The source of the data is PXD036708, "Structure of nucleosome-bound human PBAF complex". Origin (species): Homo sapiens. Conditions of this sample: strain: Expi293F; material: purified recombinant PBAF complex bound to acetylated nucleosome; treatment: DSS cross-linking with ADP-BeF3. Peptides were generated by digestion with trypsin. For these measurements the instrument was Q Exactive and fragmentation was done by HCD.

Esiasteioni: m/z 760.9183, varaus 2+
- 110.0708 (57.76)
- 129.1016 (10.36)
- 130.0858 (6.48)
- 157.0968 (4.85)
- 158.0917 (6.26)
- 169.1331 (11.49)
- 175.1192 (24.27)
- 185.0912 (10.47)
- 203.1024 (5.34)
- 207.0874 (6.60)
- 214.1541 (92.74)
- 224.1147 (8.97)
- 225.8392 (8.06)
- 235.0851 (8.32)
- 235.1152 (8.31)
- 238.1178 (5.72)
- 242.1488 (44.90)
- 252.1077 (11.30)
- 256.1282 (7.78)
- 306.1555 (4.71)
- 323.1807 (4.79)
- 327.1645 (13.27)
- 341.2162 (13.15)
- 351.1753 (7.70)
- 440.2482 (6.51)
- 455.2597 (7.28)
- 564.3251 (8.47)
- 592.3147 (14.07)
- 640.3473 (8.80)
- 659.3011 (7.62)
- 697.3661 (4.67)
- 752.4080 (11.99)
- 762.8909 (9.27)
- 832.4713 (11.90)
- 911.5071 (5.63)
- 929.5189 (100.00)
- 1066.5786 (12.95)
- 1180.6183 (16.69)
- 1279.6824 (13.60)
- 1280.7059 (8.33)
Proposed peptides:
#1 [Carbamidomethyl]-AIVNHPSAALMALR [0.35]
#2 anything else [0.65]
Measured neutral mass: 1519.822 Da
Labelled peaks: 110.0708 (immonium H), 157.0968 (PS-CO internal), 158.0917 (y1-NH3), 175.1192 (y1), 185.0912 (PS internal), 214.1541 (a2), 224.1147 (NH-CO internal), 238.1178 (PSA-H2O internal), 242.1488 (b2), 252.1077 (NH internal), 256.1282 (PSA internal), 327.1645 (PSAA internal), 341.2162 (b3), 351.1753 (VNH internal), 440.2482 (PSAAL internal), 455.2597 (b4), 564.3251 (a5), 592.3147 (b5), 640.3473 (y12++), 752.4080 (precursor-NH3++), 832.4713 (y8), 911.5071 (y9-H2O), 929.5189 (y9), 1066.5786 (y10), 1180.6183 (y11), 1279.6824 (y12)